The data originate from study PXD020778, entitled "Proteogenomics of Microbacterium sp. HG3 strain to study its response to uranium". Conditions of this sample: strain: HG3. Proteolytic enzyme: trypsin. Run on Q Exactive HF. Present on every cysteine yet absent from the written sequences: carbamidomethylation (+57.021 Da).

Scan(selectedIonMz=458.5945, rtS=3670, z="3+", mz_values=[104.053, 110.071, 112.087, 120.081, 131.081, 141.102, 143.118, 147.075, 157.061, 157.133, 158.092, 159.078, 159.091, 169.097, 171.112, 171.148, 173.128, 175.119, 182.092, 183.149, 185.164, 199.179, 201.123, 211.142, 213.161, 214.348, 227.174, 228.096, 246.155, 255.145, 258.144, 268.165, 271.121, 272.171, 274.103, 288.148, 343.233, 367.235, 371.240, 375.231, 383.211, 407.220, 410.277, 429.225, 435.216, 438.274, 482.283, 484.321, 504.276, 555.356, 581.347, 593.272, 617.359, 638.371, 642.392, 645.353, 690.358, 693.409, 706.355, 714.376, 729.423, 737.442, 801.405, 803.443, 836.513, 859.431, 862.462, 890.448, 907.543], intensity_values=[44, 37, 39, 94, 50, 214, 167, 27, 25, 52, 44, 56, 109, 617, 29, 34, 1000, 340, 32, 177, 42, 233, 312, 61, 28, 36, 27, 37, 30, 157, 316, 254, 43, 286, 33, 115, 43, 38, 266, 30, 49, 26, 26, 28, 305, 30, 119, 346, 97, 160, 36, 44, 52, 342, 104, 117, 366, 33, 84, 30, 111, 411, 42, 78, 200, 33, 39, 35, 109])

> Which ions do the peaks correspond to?
104.053: immonium M; 112.087: immonium R-NH3; 120.081: immonium F; 158.092: y1-NH3; 175.119: y1; 255.145: y2-NH3; 271.121: b2-NH3; 272.171: y2; 288.148: b2; 371.240: y3; 407.220: a3; 435.216: b3; 484.321: y4; 555.356: y5; 617.359: a5; 642.392: y6; 645.353: b5; 714.376: b6-H2O; 729.423: y7; 801.405: b7-H2O; 862.462: a8; 890.448: b8

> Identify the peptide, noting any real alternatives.
MRFPLSSAIVPR, almost certain, 99%
Likely also present: SLGLPAVVGVVHAR/3 at m/z 458.94, with 201.123: b2; 246.155: y2; 258.144: b3; 383.211: y3; 482.283: y4; 581.347: y5; 638.371: y6; 737.442: y7; 836.513: y8; 907.543: y9